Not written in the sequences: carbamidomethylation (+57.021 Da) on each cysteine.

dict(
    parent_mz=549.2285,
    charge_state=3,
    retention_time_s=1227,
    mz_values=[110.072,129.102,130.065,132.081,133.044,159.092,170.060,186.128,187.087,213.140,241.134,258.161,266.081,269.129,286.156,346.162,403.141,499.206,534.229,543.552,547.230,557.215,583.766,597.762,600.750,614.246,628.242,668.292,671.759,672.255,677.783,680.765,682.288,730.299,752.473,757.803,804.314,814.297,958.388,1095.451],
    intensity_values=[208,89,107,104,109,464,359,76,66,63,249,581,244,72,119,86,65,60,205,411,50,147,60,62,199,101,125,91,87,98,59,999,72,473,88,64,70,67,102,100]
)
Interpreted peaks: y2 = 266.08, y3 = 403.14, y5 = 557.22, y7 = 814.30, y10^2+ = 600.75, y11^2+ = 680.77, y12^2+ = 730.30, b2 = 286.16, b4 = 547.23, y11-H2O^2+ = 671.76, y11-NH3^2+ = 672.26, b11-NH3^2+ = 682.29, a2 = 258.16, prec-NH3^3+ = 543.55, imm H = 110.07, imm C(cam) = 133.04, imm W = 159.09
First choice: WVCTERPCPGHCS
Assignment confidence: 99%
Calculated monoisotopic mass: 1644.6596 Da
Mass error: +2.5 ppm
Matched intensity: 64%
Organism: Homo sapiens
Precursor neutral mass: 1644.664 Da
Residues whose order the peaks leave open: E5-R6, P7-C8, P9-G10, C12-S13

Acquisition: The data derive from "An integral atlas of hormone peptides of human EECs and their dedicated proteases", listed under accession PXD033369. Sample origin: Homo sapiens. Experimental condition: genotype: wild type. No protease digestion was performed before the peptides were measured. Measured on Orbitrap Exploris 480.